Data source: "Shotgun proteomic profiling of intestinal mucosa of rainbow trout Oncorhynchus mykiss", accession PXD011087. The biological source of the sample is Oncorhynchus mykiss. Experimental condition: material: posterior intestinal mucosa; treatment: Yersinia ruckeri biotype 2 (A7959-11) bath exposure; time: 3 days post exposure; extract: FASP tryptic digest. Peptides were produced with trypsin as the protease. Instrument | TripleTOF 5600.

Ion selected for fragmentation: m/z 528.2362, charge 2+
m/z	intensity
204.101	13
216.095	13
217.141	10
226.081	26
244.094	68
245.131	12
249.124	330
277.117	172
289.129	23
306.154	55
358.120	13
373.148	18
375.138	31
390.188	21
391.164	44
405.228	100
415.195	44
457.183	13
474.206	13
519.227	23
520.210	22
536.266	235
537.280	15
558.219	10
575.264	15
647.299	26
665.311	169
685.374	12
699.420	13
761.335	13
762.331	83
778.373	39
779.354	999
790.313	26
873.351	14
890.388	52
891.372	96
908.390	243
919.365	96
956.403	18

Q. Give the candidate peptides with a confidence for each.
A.
- FENEMVMR [0.99]

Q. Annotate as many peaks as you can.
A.
y6: 779.354
a2: 249.124
y7: 908.390
y4: 536.266
b2: 277.117
y5: 665.311
y3: 405.228
y7-NH3: 891.372
y6-NH3: 762.331
int. EN: 244.094
y2: 306.154
y7-H2O: 890.388
b3: 391.164
int. EN-H2O: 226.081
y5-H2O: 647.299
y2-NH3: 289.129
precursor-H2O²⁺: 519.227
b4: 520.210
y6²⁺: 390.188
b3-H2O: 373.148
y6-H2O: 761.335

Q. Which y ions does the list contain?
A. y2, y3, y4, y5, y6 and y7.